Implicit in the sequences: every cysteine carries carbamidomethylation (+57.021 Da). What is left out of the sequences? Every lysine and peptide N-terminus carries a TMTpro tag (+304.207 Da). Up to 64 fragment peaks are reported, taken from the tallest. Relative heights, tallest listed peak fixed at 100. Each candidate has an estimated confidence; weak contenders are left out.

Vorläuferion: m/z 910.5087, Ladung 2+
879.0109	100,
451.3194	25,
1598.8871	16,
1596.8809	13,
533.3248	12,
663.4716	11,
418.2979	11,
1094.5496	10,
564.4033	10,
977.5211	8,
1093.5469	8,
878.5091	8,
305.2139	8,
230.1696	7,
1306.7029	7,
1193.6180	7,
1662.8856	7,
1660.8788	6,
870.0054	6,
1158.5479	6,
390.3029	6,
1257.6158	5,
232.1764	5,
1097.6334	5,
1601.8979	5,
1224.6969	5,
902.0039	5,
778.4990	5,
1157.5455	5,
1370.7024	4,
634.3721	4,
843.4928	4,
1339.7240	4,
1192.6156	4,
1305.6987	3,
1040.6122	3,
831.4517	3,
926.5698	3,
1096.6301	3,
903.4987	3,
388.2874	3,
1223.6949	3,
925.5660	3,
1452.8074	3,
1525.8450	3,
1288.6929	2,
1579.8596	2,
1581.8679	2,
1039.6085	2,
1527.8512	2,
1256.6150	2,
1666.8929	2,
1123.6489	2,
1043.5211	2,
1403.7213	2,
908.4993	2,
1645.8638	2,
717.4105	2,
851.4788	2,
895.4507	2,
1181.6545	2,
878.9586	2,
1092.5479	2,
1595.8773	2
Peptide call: LDTM[Oxidation]NFDVIK
Match probability: 99%
Could also be: none in contention
Mass error: -1.0 ppm
Matched intensity: 38%
Backbone bonds with an ion: 9 of 9
Observed mass: 1819.003 Da
Peptide ends: one end was not made by the enzyme
Peaks accounted for: y1 451.3194; y2 564.4033; y3 663.4716; y4 778.4990; y5 925.5660; y6 1039.6085; b1 418.2979; b2 533.3248; b3 634.3721; b5 895.4507; b7 1157.5455; b8 1256.6150; y8-CH4SO 1223.6949; b4-CH4SO 717.4105; b5-CH4SO 831.4517; b7-CH4SO 1093.5469; b8-CH4SO 1192.6156; b9-CH4SO 1305.6987; a1 390.3029; prec-CH4SO²⁺ 878.5091; prec-NH3²⁺ 902.0039; intact tag 305.2139; y5+i 926.5698; b7-CH4SO+i 1094.5496; b7+i 1158.5479

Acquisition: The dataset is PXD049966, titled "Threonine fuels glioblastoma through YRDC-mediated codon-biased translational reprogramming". The sample was taken from Homo sapiens. Cell pellets lysed in NP-40 buffer with protease and phosphatase inhibitors; 50 µg protein trypsin-digested, TMTpro labelled, fractionated, and analysed on an Orbitrap Fusion Lumos with MS2 acquisition. Conditions of this sample: strain: GSC456; material: glioblastoma stem cells; health: glioblastoma; fraction: 04. Protease for the digest: trypsin. Instrument used: Orbitrap Fusion Lumos. Fragmentation used: HCD.